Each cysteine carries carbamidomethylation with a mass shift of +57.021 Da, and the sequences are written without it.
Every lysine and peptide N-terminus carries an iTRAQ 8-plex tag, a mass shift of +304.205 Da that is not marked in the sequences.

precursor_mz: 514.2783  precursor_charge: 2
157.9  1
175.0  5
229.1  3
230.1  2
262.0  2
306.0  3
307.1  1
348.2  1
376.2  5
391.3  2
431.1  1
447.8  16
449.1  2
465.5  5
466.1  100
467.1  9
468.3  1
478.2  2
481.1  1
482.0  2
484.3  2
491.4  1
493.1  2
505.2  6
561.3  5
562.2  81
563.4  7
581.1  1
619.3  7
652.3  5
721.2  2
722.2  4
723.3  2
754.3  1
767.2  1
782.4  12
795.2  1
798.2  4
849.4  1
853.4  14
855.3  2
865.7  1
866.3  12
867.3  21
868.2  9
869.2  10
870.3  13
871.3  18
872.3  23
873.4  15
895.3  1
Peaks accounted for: 175.0 (y1), 229.1 (y2-17), 376.2 (b1), 391.3 (y3-18), 466.1 (y4), 467.1 (y4+i), 505.2 (precursor-18(2+)), 562.2 (b3), 619.3 (b4), 652.3 (y6), 782.4 (b5), 853.4 (b6)
Proposed sequence: AADGYAR - confident
PTMs: only the fixed ones
Chemical formula: C37[13C]7H70N13[15N]O14
Calculated mass: 1026.5401 Da
Backbone bonds with an ion: 5 of 6
Observed mass: 1026.542 Da

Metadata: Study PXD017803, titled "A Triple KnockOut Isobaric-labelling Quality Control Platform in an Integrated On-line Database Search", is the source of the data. Organism of origin: Saccharomyces cerevisiae. Cleavage enzyme: trypsin. Frag. method: CID. Low-resolution MS/MS; allow 0.5 m/z on fragment masses.